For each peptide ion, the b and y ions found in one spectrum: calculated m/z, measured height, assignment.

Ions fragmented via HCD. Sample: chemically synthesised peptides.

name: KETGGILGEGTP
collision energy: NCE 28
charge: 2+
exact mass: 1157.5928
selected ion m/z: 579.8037
m/z       abundance assignment
-----------------------------
116.0706  100       y1
217.1183  7         y2
258.1448  2         b2
274.1397  1         y3
359.1925  2         b3
378.7162  1         b8^2
443.2375  3         b9^2
460.2038  1         y5
471.7482  4         b10^2
473.2354  2         b5
522.2720  10        b11^2
573.2878  1         y6
586.3195  12        b6
699.4036  17        b7
756.4250  6         b8
885.4677  12        b9
942.4891  15        b10
1043.5367 43        b11

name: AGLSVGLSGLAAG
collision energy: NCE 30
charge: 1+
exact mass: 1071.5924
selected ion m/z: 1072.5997
m/z       abundance assignment
-----------------------------
218.1135  11        y3
242.1499  43        b3
329.1819  89        b4
428.2504  100       b5
475.2511  17        y6
485.2718  51        b6
598.3559  62        b7
685.3879  43        b8
742.4094  60        b9
855.4935  42        b10
926.5306  34        b11

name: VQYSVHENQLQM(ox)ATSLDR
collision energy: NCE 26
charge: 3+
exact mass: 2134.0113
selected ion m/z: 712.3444
m/z       abundance assignment
-----------------------------
175.1190  7         y1
228.1343  46        b2
290.1459  3         y2
391.1976  5         b3
403.2299  4         y3
405.1947  5         y7^2
469.2240  7         y8^2
479.2249  2         b8^2
490.2620  12        y4
525.7661  5         y9^2
543.2542  23        b9^2
577.2980  4         b5
591.3097  25        y5
599.7962  8         b10^2
646.8168  2         y11^2
662.3468  29        y6
663.8255  10        b11^2
711.3381  1         y12^2
714.3569  2         b6
737.3432  10        b12^2
772.8618  2         b13^2
779.8676  13        y13^2
809.3822  39        y7
823.3856  1         b14^2
829.4017  5         y14^2
843.3995  2         b7
872.9178  17        y15^2
937.4407  30        y8
954.4495  100       y16^2
957.4424  4         b8
1018.4787 6         y17^2
1050.5248 6         y9
1085.5011 16        b9
1198.5851 13        b10
1292.6263 2         y11
1326.6437 4         b11
1421.6689 2         y12

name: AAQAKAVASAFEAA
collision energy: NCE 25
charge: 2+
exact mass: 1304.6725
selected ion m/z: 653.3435
m/z       abundance assignment
-----------------------------
143.0815  6         b2
161.0921  38        y2
271.1401  12        b3
290.1347  17        y3
342.1772  11        b4
399.7271  6         b9^2
435.2456  38        b10^2
437.2031  12        y4
470.2722  7         b5
508.2402  4         y5
508.7798  64        b11^2
541.3093  12        b6
573.3011  99        b12^2
582.3064  2         y12^2
595.2722  6         y6
608.8196  28        b13^2
640.3777  47        b7
666.3093  7         y7
711.4148  37        b8
798.4468  20        b9
869.4839  100       b10
964.5098  2         y10
1016.5524 35        b11
1035.5470 5         y11
1145.5950 27        b12

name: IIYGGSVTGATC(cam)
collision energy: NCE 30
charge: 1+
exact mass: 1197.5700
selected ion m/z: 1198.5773
m/z       abundance assignment
-----------------------------
179.0485  25        y1
227.1754  40        b2
280.0962  100       y2
351.1333  17        y3
390.2387  17        b3
447.2602  11        b4
504.2816  23        b5
509.2024  60        y5
591.3137  37        b6
608.2708  19        y6
690.3821  20        b7
791.4298  10        b8
809.3458  8         y9
848.4512  9         b9
919.4883  24        b10
972.4091  29        y10

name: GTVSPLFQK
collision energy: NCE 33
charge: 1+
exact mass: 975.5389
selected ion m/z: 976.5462
m/z       abundance assignment
-----------------------------
147.1128  5         y1
159.0764  2         b2
258.1448  18        b3
275.1714  15        y2
345.1768  13        b4
422.2398  54        y3
442.2296  7         b5
535.3239  6         y4
555.3137  11        b6
632.3766  100       y5
702.3821  16        b7
719.4086  31        y6
818.4771  4         y7
830.4407  5         b8
919.5247  1         y8

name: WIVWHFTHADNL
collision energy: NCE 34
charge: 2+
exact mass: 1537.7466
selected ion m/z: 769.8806
m/z       abundance assignment
-----------------------------
132.1019  6         y1
246.1448  6         y2
300.1707  100       b2
361.1718  3         y3
399.2391  29        b3
477.7250  10        y8^2
569.2678  23        y5
647.3118  5         b10^2
670.3155  18        y6
722.3773  9         b5
817.3839  20        y7
954.4428  31        y8
1107.5522 5         b8
1140.5221 19        y9
1239.5906 19        y10
1352.6746 5         y11

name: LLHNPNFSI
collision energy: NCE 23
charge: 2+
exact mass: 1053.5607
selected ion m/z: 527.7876
m/z       abundance assignment
-----------------------------
110.0706  2         imm(H)
132.1019  37        y1
219.1339  100       y2
227.1754  3         b2
345.1901  10        b6^2
364.2343  9         b3
366.2024  13        y3
418.7243  29        b7^2
462.2403  65        b8^2
478.2773  22        b4
575.3300  1         b5
577.2980  9         y5
689.3729  36        b6
691.3409  5         y6
828.3999  4         y7
836.4413  92        b7
923.4734  50        b8
941.4839  5         y8

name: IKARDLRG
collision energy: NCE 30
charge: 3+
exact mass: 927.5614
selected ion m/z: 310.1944
m/z       abundance assignment
-----------------------------
232.1404  1         y2
308.6799  2         y5^2
344.1985  37        y6^2
345.2245  42        y3
408.2459  100       y7^2
460.2514  6         y4
584.3515  1         b5

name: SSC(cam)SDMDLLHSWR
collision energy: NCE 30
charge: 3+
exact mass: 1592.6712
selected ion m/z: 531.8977
m/z       abundance assignment
-----------------------------
175.0713  30        b2
175.1190  10        y1
293.1483  18        y4^2
335.1020  2         b3
349.6903  2         y5^2
361.1983  10        y2
406.2323  13        y6^2
448.2303  45        y3
463.7458  15        y7^2
529.2660  36        y8^2
585.2892  72        y4
586.7795  36        y9^2
630.2955  100       y10^2
698.3733  38        y5
710.3109  65        y11^2
753.8268  10        y12^2
811.4573  17        y6
926.4843  23        y7
1057.5248 10        y8
1172.5518 10        y9
1259.5837 4         y10